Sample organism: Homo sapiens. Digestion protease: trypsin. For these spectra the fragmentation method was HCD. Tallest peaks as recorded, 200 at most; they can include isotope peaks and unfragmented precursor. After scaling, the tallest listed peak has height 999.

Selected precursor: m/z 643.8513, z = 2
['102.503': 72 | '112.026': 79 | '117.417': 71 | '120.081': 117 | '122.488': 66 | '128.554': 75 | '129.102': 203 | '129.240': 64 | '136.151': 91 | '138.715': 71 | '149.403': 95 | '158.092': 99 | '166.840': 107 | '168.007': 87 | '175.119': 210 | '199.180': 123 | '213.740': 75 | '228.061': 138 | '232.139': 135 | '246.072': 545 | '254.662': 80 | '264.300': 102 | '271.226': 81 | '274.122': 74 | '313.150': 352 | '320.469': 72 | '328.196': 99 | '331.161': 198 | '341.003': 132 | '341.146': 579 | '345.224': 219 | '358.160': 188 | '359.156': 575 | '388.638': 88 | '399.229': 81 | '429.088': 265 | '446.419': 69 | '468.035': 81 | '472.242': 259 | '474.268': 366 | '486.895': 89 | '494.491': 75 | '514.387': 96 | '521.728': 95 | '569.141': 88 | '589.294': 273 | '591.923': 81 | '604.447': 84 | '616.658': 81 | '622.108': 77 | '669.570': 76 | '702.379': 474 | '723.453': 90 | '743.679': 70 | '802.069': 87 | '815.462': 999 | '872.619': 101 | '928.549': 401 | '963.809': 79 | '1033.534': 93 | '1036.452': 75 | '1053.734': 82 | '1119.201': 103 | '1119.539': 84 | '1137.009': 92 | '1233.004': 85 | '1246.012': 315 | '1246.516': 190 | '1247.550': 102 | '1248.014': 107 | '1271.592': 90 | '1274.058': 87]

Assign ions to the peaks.
175.119 is y1 | 232.139 is y2 | 345.224 is y3 | 474.268 is y4 | 589.294 is y5 | 702.379 is y6 | 815.462 is y7 | 928.549 is y8 | 246.072 is b2 | 359.156 is b3 | 472.242 is b4 | 158.092 is y1-NH3 | 328.196 is y3-NH3 | 399.229 is y7-H2O(2+) | 228.061 is b2-H2O | 341.146 is b3-H2O | 331.161 is a3 | 358.160 is int(IDE)

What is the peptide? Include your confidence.
(carb)-DSLIIIDELGR (99%)

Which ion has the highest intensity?
That peak, m/z 815.462, is y7: the last 7 residues (IIDELGR), charge 1+.

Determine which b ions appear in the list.
b2, b3 and b4.

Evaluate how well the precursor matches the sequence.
+0.2 ppm, based on a calculated m/z of 643.8512.

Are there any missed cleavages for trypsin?
The peptide contains none.